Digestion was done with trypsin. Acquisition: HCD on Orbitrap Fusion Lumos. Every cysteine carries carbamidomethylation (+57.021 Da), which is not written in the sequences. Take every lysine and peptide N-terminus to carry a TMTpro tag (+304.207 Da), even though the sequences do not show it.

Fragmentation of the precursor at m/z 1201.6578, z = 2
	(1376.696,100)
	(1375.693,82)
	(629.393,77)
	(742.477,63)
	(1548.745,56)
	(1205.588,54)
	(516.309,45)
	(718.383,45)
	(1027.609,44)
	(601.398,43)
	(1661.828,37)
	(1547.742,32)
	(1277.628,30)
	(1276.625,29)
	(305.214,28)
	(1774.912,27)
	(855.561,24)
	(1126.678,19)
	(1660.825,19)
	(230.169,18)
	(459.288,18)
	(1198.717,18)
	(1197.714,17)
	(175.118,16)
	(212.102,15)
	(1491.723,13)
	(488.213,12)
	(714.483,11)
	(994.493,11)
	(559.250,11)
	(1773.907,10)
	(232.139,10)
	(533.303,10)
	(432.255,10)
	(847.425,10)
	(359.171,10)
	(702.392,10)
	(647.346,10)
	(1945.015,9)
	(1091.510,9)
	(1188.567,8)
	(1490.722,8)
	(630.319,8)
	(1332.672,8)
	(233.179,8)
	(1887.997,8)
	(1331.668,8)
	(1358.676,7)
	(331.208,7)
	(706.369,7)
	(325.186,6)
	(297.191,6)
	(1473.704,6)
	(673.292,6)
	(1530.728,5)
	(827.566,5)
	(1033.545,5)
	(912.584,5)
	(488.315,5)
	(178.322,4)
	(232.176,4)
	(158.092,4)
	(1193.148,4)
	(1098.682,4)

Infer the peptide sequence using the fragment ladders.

At charge 2+, a precursor m/z of 1201.6578 gives a neutral mass of 2401.301 Da.

y ladder, starting at 19.018 for water plus a proton, read from the C-terminus:
y1 175.118: +156.100 = R
y2 232.139: +57.021 = G
y3 331.208: +99.069 = V
y4 432.255: +101.047 = T
y5 533.303: +101.048 = T
y6 647.346: +114.043 = N
y7 718.383: +71.037 = A
y8 847.425: +129.042 = E
y9 994.493: +147.068 = F
y11 1205.588: +211.095 = a gap, perhaps N + P
y12 1276.625: +71.037 = A
y13 1375.693: +99.068 = V
y14 1490.722: +115.029 = D
y15 1547.742: +57.020 = G
y16 1660.825: +113.083 = L/I
y17 1773.907: +113.082 = L/I
Mass difference, last y ion to MH+: 628.40 = a gap that this step does not resolve

b series, reading in from the N-terminus, initial value a proton (1.007):
b2 459.288: +458.281 = a gap, perhaps G + P, after taking off the terminal +304.21
b3 516.309: +57.021 = G
b4 629.393: +113.084 = L/I
b5 742.477: +113.084 = L/I
b6 855.561: +113.084 = L/I
b7 912.584: +57.023 = G
b8 1027.609: +115.025 = D
b9 1126.678: +99.069 = V
b10 1197.714: +71.036 = A

From these steps alone: (458.281 Da)GLLLGDVA(211.095 Da)FEANTTVGR. I and L are not distinguished.

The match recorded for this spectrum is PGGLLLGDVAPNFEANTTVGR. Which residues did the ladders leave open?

458.281: (+304.21)-PG, 458.281 by calculation
211.095: PN, 211.096 by calculation
Its calculated mass is 2401.293 Da, and the precursor gives 2401.301.

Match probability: 90%
Ions assigned:
158.092,y1-NH3
175.118,y1
212.102,internal PN
232.139,y2
305.214,intact tag
331.208,y3
359.171,internal PNF
432.255,y4
459.288,b2
488.213,internal PNFE
488.315,a3
516.309,b3
533.303,y5
559.250,internal PNFEA
601.398,a4
629.393,b4
630.319,y6-NH3
647.346,y6
673.292,internal PNFEAN
714.483,a5
718.383,y7
742.477,b5
827.566,a6
847.425,y8
855.561,b6
912.584,b7
994.493,y9
1027.609,b8
1091.510,y10-NH3
1098.682,a9
1126.678,b9
1188.567,y11-NH3
1193.148,precursor-NH3++
1197.714,b10
1198.717,b10 M+1
1205.588,y11
1276.625,y12
1277.628,y12 M+1
1358.676,y13-NH3
1375.693,y13
1376.696,y13 M+1
1473.704,y14-NH3
1490.722,y14
1491.723,y14 M+1
1530.728,y15-NH3
1547.742,y15
1548.745,y15 M+1
1660.825,y16
1661.828,y16 M+1
1773.907,y17